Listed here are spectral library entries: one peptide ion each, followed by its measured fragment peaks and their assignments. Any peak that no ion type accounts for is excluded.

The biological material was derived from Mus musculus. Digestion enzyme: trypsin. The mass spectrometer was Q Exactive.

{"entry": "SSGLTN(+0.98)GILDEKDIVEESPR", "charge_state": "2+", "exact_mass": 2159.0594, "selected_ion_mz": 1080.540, "productMz": [800.417, 1316.634, 1201.608, 1429.717, 857.929, 1072.552, 829.443, 908.954, 1714.856, 944.469, 359.203, 716.356, 617.290, 908.453, 488.249, 214.083, 1071.536, 1599.829, 1815.900, 232.093, 317.182, 272.173, 1543.798, 1542.798, 345.177, 993.514, 446.228, 428.213, 600.261, 255.146, 1331.641, 713.343, 731.353, 715.362, 959.470, 387.187], "i": [100, 65, 65, 64, 59, 58, 51, 49, 49, 49, 44, 40, 39, 37, 36, 33, 33, 31, 29, 28, 27, 20, 20, 18, 18, 16, 15, 14, 13, 12, 12, 12, 12, 11, 10, 10], "ion": ["y14^2", "y11", "y10", "y12", "y15^2", "y9", "y7", "y16^2 13C", "y15", "y8", "y3", "y6", "y5", "y16^2", "y4", "b3-H2O", "parent-H2O^2", "y14", "y16", "b3", "a4", "y2", "b15", "y13", "b4", "y18^2", "b5", "b5-H2O", "b7-H2O", "y2-NH3", "b13", "b8-H2O", "b8", "y12^2", "b10", "int(GLTN(+0.98))"]}
Estimated probability: 99%

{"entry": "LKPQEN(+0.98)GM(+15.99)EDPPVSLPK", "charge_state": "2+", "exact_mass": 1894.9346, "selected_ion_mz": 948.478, "productMz": [737.457, 244.166, 827.886, 1159.490, 795.888, 226.119, 470.190, 355.161, 444.282, 494.298, 1095.490, 147.113, 818.876, 226.154, 1300.609, 357.250, 381.212, 294.182, 1429.652, 1185.591], "i": [100, 60, 57, 23, 21, 18, 17, 14, 13, 12, 12, 9, 9, 8, 7, 7, 6, 5, 5, 5], "ion": ["y7", "y2", "y15^2", "b10", "y15-CH4SO^2", "int(PQ)", "int(PQEN(+0.98))", "int(PQE)", "y4", "int(PPVSL)", "b10-CH4SO", "y1", "y15-H2O^2", "y2-H2O", "y12", "y3", "int(PPVS)", "int(PPV)", "y13", "y11"]}
Estimated probability: 98%